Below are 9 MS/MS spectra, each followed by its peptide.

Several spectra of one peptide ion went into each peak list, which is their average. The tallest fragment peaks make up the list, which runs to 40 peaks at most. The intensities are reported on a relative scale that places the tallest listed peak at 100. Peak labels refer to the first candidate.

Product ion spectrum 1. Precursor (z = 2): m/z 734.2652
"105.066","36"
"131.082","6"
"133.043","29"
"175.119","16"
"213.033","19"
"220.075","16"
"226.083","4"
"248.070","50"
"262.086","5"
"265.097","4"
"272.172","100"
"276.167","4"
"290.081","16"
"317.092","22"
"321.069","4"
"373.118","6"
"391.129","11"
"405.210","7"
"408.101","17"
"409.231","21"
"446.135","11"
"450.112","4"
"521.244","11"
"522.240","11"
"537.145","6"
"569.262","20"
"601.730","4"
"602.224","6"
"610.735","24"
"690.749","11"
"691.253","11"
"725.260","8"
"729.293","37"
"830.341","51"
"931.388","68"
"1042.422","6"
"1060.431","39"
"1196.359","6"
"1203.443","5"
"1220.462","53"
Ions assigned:
- y1 +R, 175.119
- y2 +P, 272.172
- y3 +H, 409.231
- y4 +C(cam), 569.262
- y5 +C(cam), 729.293
- y6 +T, 830.341
- y7 +T, 931.388
- y8 +E, 1060.431
- y9 +C(cam), 1220.462
- y9²⁺, 610.735
- y10²⁺ +C(cam), 690.749
- b2 +SC(cam), 248.070
- b3 +C(cam), 408.101
- b4 +E, 537.145
- b9, 1196.359
- y8-H2O, 1042.422
- y9-NH3, 1203.443
- y9-H2O²⁺, 601.730
- y9-NH3²⁺, 602.224
- a2, 220.075
- prec-H2O²⁺, 725.260
- int. TC(cam), 262.086
- int. C(cam)E, 290.081
- int. C(cam)C(cam), 321.069
- int. C(cam)ET-H2O, 373.118
- int. C(cam)ET, 391.129
- int. C(cam)C(cam)E, 450.112
- imm(C(cam)), 133.043
- y10²⁺ iso1, 691.253
First choice: SC(cam)C(cam)ETTC(cam)C(cam)HPR (near certain)

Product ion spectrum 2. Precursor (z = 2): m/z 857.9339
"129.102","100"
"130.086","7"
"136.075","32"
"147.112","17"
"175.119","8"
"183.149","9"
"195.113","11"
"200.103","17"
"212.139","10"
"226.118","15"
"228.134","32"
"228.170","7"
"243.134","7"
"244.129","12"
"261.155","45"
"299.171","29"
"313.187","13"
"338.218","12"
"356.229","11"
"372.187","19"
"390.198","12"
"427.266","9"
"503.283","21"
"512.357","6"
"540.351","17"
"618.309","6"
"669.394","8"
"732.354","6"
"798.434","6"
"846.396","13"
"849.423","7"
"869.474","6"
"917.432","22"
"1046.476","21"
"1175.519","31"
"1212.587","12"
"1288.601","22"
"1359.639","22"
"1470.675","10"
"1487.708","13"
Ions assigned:
- y1 +K, 147.112
- y2 +N, 261.155
- y3 +E, 390.198
- y4 +L, 503.283
- y5 +D, 618.309
- y6 +N, 732.354
- y7 +N, 846.396
- y8 +A, 917.432
- y9 +E, 1046.476
- y10 +E, 1175.519
- y11 +L, 1288.601
- y12 +A, 1359.639
- y13 +Q, 1487.708
- b2 +KV, 228.170
- b3 +Q, 356.229
- b4 +A, 427.266
- b5 +L, 540.351
- b6 +E, 669.394
- b7 +E, 798.434
- b8 +A, 869.474
- b11 +NND, 1212.587
- y1-H2O, 129.102
- y1-NH3, 130.086
- y2-NH3, 244.129
- y3-H2O, 372.187
- y13-NH3, 1470.675
- b3-H2O, 338.218
- a5, 512.357
- prec-NH3²⁺, 849.423
- int. QA, 200.103
- int. VQ, 228.134
- int. LE, 243.134
- int. VQA, 299.171
- int. QAL, 313.187
First choice: KVQALEEANNDLENK (near certain)

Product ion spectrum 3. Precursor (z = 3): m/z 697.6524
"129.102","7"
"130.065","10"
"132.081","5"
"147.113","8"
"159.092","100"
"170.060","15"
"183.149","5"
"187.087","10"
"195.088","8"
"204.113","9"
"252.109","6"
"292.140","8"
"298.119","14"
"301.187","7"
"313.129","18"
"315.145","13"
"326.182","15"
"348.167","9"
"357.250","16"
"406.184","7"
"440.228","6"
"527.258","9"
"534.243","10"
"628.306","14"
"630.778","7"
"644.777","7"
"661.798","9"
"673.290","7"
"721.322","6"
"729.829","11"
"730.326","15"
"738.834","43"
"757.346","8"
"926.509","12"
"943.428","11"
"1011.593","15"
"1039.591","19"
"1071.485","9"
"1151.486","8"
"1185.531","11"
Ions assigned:
- y3 +HGI, 326.182
- y5 +GG, 440.228
- y6 +S, 527.258
- y7 +T, 628.306
- y8 +E, 757.346
- y9 +W, 943.428
- y11 +GA, 1071.485
- y12 +N, 1185.531
- y13²⁺ +H, 661.798
- y15²⁺ +PG, 738.834
- y15-H2O²⁺, 729.829
- y15-NH3²⁺, 730.326
- b3-H2O, 313.129
- int. GH, 195.088
- int. HN, 252.109
- int. PGH, 292.140
- int. WQ, 315.145
- int. PGHN, 406.184
- int. PGHNGA, 534.243
- imm(W), 159.092
First choice: GSWQGVPGHNGAWETSGGHGI (near certain)

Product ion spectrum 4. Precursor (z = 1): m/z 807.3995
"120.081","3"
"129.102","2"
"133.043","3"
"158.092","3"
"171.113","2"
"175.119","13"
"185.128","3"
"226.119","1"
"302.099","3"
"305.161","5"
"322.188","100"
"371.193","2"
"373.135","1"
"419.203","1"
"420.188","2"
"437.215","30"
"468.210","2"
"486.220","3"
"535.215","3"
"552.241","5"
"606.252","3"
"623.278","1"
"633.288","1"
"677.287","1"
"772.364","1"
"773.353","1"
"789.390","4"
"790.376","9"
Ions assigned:
- y1 +R, 175.119
- y2 +F, 322.188
- y3 +D, 437.215
- y4 +D, 552.241
- y5 +A, 623.278
- b2 +LA, 185.128
- b4 +AD, 371.193
- b5 +D, 486.220
- b6 +F, 633.288
- y3-H2O, 419.203
- y4-NH3, 535.215
- y5-NH3, 606.252
- y6-NH3, 677.287
- b5-H2O, 468.210
- prec-H2O, 789.390
- prec-NH3, 790.376
- int. ADD, 302.099
- int. AADD, 373.135
- imm(F), 120.081
First choice: LAADDFR (near certain)

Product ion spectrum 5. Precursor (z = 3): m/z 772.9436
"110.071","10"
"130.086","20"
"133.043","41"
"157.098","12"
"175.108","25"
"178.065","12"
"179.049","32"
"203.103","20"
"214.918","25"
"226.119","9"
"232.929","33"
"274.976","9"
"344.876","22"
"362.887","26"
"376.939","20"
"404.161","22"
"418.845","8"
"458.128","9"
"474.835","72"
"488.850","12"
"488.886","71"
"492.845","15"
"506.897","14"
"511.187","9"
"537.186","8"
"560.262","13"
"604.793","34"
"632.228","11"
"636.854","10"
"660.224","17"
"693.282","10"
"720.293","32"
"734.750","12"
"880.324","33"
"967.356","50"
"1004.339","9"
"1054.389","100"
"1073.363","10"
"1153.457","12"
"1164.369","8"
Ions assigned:
- y1 +C(cam), 179.049
- y3 +PQ, 404.161
- y4 +R, 560.262
- y5 +C(cam), 720.293
- y6 +C(cam), 880.324
- y7 +S, 967.356
- y8 +S, 1054.389
- y9 +V, 1153.457
- b2 +TT, 203.103
- b5 +C(cam)C(cam)H, 660.224
- b8 +PSC(cam), 1004.339
- b9 +C(cam), 1164.369
- b10²⁺ +V, 632.228
- a2, 175.108
- int. PQ, 226.119
- int. C(cam)C(cam)H, 458.128
- imm(H), 110.071
- imm(C(cam)), 133.043
First choice: TTC(cam)C(cam)HPSC(cam)C(cam)VSSC(cam)C(cam)RPQC(cam) (near certain)

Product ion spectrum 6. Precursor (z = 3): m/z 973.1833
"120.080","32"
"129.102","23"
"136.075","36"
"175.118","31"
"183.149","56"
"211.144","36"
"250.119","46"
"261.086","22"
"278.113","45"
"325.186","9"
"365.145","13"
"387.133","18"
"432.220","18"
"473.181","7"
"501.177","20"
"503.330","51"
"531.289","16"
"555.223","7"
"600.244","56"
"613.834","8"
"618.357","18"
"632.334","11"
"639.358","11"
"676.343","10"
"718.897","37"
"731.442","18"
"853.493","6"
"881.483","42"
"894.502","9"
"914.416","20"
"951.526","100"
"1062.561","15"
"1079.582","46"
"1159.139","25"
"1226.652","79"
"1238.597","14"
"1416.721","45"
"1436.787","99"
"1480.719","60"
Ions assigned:
- y1 +R, 175.118
- y4 +SLK, 503.330
- y5 +D, 618.357
- y6 +I, 731.442
- y7 +Y, 894.502
- y8 +G, 951.526
- y9 +Q, 1079.582
- y10 +F, 1226.652
- y10²⁺, 613.834
- y12 +PI, 1436.787
- y12²⁺, 718.897
- y20²⁺, 1159.139
- y9-NH3, 1062.561
- y9-H2O²⁺, 531.289
- int. PI-CO, 183.149
- int. PI, 211.144
- int. PIN, 325.186
- imm(F), 120.080
- imm(Y), 136.075
First choice: QQMNVGTRPINLEPIFQGYIDSLKR (very likely)

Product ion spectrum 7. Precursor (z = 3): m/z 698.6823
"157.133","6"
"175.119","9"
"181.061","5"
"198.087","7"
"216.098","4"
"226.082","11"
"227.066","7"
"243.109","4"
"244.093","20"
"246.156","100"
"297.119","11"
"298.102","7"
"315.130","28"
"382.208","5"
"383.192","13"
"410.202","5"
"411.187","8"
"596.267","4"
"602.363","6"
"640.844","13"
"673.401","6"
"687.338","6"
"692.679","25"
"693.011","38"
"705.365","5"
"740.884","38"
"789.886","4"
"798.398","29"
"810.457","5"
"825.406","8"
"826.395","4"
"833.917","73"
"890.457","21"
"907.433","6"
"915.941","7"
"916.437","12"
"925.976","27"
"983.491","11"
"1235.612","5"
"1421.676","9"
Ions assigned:
- y1 +R, 175.119
- y2 +A, 246.156
- y5 +LKD, 602.363
- y6 +A, 673.401
- y7 +H, 810.457
- y11²⁺, 640.844
- y12²⁺ +E, 705.365
- y13²⁺ +A, 740.884
- y14²⁺ +D, 798.398
- y15²⁺ +A, 833.917
- y16²⁺ +I, 890.457
- y17²⁺ +A, 925.976
- y18²⁺ +D, 983.491
- b2 +QD, 244.093
- b3 +A, 315.130
- y14-NH3²⁺, 789.886
- y15-NH3²⁺, 825.406
- b2-H2O, 226.082
- b2-NH3, 227.066
- b3-H2O, 297.119
- b3-NH3, 298.102
- b4-H2O, 410.202
- b4-NH3, 411.187
- b6-H2O, 596.267
- b17-H2O²⁺, 915.941
- b17-NH3²⁺, 916.437
- a2, 216.098
- prec-H2O³⁺, 692.679
- prec-NH3³⁺, 693.011
First choice: QDAIADAEQRGEHALKDAR (near certain)

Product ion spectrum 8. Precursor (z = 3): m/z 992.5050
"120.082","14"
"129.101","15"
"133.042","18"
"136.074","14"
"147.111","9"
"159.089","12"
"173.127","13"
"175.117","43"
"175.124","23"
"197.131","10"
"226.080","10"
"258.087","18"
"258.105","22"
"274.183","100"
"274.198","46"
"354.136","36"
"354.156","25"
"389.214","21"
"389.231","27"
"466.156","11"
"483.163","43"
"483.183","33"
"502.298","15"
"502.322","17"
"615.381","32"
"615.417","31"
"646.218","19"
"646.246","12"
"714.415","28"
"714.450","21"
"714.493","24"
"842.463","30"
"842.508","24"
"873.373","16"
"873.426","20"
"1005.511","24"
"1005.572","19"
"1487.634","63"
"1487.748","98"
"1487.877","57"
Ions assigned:
- y1 +R, 175.117
- y2 +V, 274.183
- y3 +D, 389.214
- y4 +L, 502.298
- y5 +L, 615.381
- y6 +V, 714.450
- y7 +Q, 842.508
- y8 +Y, 1005.572
- y12-NH3, 1487.748
- imm(C(cam)), 133.042
- imm(Y), 136.074
First choice: SQLAEIRC(cam)DLERQNQEYQVLLDVR (very likely)

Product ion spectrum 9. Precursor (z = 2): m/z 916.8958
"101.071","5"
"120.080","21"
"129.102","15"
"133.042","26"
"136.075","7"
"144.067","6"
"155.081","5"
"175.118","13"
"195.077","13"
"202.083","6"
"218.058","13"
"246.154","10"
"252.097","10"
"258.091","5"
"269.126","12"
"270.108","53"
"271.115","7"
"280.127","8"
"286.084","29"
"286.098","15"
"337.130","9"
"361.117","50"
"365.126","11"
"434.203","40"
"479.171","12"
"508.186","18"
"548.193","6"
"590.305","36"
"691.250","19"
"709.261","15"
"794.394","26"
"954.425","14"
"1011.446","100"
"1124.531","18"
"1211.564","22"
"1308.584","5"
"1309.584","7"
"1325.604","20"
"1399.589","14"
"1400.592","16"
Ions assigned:
- y2 +NF, 280.127
- y4 +PG, 434.203
- y5 +R, 590.305
- y7 +GF, 794.394
- y8 +C(cam), 954.425
- y9 +G, 1011.446
- y10 +I, 1124.531
- y11 +S, 1211.564
- y12 +N, 1325.604
- b1 +(ac)-T, 144.067
- b3 +C(cam)G, 361.117
- b4 +F, 508.186
- b6 +NS, 709.261
- b12, 1399.589
- y12-NH3, 1308.584
- b2-H2O, 286.084
- b6-H2O, 691.250
- int. PG, 155.081
- int. NS, 202.083
- int. C(cam)G, 218.058
- int. PGN, 269.126
- int. C(cam)GF, 365.126
- int. C(cam)GFN, 479.171
- imm(F), 120.080
- imm(C(cam)), 133.042
- y12-NH3 iso1, 1309.584
- b12 iso1, 1400.592
First choice: (ac)-TC(cam)GFNSIGC(cam)GFRPGNF (near certain)

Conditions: The sample material stems from Homo sapiens. MS2 fragmentation method: HCD.